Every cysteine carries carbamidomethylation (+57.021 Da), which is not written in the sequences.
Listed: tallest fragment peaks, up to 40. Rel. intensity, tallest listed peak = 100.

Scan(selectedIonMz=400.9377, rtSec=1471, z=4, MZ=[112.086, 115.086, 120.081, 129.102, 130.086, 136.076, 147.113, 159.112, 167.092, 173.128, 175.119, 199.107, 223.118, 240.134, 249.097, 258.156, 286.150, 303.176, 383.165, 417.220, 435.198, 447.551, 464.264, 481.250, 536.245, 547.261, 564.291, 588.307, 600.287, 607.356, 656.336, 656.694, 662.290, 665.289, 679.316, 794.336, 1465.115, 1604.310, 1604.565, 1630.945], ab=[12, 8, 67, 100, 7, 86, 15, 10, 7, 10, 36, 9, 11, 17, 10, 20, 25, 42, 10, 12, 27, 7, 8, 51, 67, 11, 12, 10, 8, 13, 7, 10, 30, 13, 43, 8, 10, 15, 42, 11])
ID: TRYDEEKDFNQR [99%]
Modified residues: none; Formula: C67H101N21O25; Theoretical neutral mass: 1599.7277 Da; Share of listed intensity explained: 56%; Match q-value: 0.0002; Protein: arginine--tRNA ligase (A0A3Q0KM63); Residues: 80-91; Taxon: Schistosoma mansoni; Observed mass: 1599.722 Da; Order not shown by the fragments: T1-R2, Y3-D4
Assigned peaks:
136.076 immonium Y
120.081 immonium F
536.245 b4
679.316 y5
303.176 y2
175.119 y1
662.290 y5-17
435.198 internal RYD
286.150 y2-17
258.156 b2
665.289 b5
417.220 y3
112.086 immonium R-17
564.291 y4
547.261 y4-17
794.336 b6

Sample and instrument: Sample species: Schistosoma mansoni. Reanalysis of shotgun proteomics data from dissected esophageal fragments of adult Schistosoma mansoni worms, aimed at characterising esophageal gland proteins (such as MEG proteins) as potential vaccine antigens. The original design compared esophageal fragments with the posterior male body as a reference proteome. Proteins were subjected to digestion with trypsin. Measured on Q Exactive HF.